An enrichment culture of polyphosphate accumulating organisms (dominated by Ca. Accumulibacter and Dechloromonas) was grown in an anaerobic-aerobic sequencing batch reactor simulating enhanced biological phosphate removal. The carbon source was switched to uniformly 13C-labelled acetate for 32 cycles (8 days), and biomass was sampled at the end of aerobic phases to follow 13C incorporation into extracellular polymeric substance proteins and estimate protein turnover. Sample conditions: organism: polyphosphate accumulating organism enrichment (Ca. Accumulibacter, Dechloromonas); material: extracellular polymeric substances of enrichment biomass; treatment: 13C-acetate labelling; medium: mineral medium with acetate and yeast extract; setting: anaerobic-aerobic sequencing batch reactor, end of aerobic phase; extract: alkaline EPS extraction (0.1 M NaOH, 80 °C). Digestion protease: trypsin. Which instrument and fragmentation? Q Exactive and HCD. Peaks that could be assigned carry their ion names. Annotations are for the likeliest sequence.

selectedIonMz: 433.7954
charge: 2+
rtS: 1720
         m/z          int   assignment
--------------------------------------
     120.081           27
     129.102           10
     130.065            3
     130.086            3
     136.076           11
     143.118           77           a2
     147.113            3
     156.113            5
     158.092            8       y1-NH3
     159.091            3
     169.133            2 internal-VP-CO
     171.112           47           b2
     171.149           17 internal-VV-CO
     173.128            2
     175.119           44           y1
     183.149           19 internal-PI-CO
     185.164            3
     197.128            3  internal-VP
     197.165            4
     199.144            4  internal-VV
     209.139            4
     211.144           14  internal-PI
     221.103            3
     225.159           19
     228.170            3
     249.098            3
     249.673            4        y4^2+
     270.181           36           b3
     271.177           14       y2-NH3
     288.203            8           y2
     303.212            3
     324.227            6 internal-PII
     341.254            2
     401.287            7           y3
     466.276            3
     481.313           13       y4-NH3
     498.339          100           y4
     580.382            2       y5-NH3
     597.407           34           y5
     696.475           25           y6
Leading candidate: GLVVPIIR
Match confidence: 65%
Other contenders: GLVVPILR [35%]